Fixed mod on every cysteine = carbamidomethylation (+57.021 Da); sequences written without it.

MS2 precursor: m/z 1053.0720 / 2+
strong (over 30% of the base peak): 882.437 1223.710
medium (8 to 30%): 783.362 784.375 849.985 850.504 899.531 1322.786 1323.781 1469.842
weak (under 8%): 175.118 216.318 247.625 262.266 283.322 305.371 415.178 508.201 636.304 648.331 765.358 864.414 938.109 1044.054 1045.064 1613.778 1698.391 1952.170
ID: SFGDTKFVPNLPKEKLER, 0.90
Mods: none
Calculated mass: 2104.1317 Da
Precursor error: -1.1 ppm
From protein: Dipeptidyl peptidase 3 (DPP3, Q9NY33)
Precursor neutral mass: 2104.129 Da
Order not fixed by the main ion series: S1-D4, P9-L11, P12-E17
Peak identities:
| m/z | ion |
|---|---|
| 175.12 | y1 |
| 508.20 | b5 |
| 636.30 | b6 |
| 765.36 | b7-H2O |
| 783.36 | b7 |
| 849.99 | y14²⁺ |
| 864.41 | b8-H2O |
| 882.44 | b8 |
| 899.53 | y7 |
| 1044.05 | precursor-H2O²⁺ |
| 1223.71 | y10 |
| 1322.79 | y11 |
| 1323.78 | y11 13C |
| 1469.84 | y12 |

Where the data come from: The sample was sourced from Homo sapiens. The enzyme used for digestion was trypsin. Fragmentation was carried out by HCD.